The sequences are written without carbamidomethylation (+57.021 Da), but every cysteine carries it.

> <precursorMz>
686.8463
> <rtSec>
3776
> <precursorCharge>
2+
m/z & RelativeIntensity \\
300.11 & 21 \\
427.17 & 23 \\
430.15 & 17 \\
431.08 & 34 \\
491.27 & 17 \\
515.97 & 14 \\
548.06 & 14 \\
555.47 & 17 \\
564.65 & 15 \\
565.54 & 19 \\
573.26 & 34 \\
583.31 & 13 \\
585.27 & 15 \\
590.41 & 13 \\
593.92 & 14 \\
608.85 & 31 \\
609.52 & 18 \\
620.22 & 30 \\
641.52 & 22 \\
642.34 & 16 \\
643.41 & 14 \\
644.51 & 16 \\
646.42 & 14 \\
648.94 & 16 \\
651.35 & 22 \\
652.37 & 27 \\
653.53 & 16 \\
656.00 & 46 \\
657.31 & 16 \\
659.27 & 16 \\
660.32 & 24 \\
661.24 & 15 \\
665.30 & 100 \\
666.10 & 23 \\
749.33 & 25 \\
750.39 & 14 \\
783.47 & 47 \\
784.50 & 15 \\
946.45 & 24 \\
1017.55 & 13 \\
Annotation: y4 491.27, y5 620.22, y6 783.47, y7 946.45, y8 1017.55, y10++ 608.85, b4 427.17, b5 590.41, y9++ or b5-NH3 573.26, y6 isotope 784.50
Assignment: [Carbamyl]-LAQAYYESTRK
Probability: 0.90
Modified residues: carbamylation on the N-terminus
Elemental formula: C60H93N17O20
Calculated mass: 1371.6783 Da
Explained intensity: 28%
Cleavages seen: 6 of 10
Species: Homo sapiens

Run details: organism=Homo sapiens. Sample details: strain: 38HK (HPV38 E6/E7-transformed keratinocytes); material: nuclear protein extract; extract: tandem affinity purification (IgG then calmodulin). The protease used was trypsin. Run on LTQ Orbitrap Elite, fragmented with CID. Fragment m/z values are accurate only to about 0.5.